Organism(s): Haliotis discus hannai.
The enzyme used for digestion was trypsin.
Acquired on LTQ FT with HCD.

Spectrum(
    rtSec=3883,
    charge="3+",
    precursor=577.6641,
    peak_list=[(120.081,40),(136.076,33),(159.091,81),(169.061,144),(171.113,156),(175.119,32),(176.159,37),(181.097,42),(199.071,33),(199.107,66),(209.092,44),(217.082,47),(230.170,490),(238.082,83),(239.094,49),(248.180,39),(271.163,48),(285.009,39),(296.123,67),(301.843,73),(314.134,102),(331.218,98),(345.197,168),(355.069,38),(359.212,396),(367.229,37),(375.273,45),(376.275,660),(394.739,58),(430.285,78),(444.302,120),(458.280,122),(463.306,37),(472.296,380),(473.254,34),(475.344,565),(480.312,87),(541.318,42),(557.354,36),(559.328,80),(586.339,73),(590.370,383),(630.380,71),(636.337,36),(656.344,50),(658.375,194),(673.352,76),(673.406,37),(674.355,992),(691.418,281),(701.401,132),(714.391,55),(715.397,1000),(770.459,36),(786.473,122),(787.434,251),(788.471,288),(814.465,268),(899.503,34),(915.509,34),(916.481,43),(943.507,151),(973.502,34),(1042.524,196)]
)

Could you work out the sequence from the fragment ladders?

The uncharged mass of the precursor at m/z 577.6641 (3+) is 1729.970 Da.

y-ion ladder, read starting at the C-terminus, from H2O plus a proton (19.018):
y1 376.275: +357.257 = K(+229.16)
y2 475.344: +99.069 = V
y3 590.370: +115.026 = D
y4 691.418: +101.048 = T
y5 788.471: +97.053 = P
Spacing between the final y ion and MH+: 942.51 = residues left unassigned

b ladder (N-terminus first), start = proton (1.007):
b1 359.212: +358.205 = E with the terminal +229.16
b2 472.296: +113.084 = L/I
b3 658.375: +186.079 = W
b4 715.397: +57.022 = G
b5 814.465: +99.068 = V
b6 943.507: +129.042 = E

Matched peptide: [TMT6plex]-EIWGVEPTDVK[TMT6plex]. Calculated mass: 1729.966 Da. The masses do not tell L from I, so that choice is not read from the ladders.

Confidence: near certain, 99%
Peak identities:
m/z 159.09: Imm-W
m/z 171.11: PT-CO internal
m/z 181.10: PT-H2O internal
m/z 199.07: TD-H2O internal
m/z 199.11: PT internal
m/z 217.08: TD internal
m/z 230.17: cleaved tag
m/z 296.12: PTD-H2O internal
m/z 314.13: PTD internal
m/z 331.22: a1
m/z 359.21: b1
m/z 376.28: y1
m/z 394.74: y5(2+)
m/z 444.30: a2
m/z 472.30: b2
m/z 475.34: y2
m/z 590.37: y3
m/z 630.38: a3
m/z 658.38: b3
m/z 673.41: y4-H2O
m/z 691.42: y4
m/z 715.40: b4
m/z 770.46: y5-H2O
m/z 786.47: a5
m/z 788.47: y5
m/z 814.47: b5
m/z 899.50: y6-H2O
m/z 915.51: a6
m/z 943.51: b6